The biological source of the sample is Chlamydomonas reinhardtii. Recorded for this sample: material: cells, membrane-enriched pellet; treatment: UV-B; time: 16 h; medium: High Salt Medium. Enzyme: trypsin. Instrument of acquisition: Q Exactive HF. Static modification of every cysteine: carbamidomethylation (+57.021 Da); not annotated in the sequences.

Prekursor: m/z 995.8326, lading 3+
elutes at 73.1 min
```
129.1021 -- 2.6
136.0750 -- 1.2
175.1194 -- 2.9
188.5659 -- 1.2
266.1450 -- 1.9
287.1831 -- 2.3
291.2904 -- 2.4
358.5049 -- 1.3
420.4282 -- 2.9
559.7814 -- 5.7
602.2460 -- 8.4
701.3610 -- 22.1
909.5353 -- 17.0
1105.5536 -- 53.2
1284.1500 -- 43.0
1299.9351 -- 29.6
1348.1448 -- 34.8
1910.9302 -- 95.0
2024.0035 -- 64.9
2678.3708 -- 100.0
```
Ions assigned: immonium Y (136.08), y1 (175.12), y7 (701.36), y19^2 (1105.55), y17 (1910.93), y18 (2024.00), b24-H2O (2678.37)
Candidate: KYQGDALWLPNTTRPEWLDGSLPGDR
Match confidence: 0.60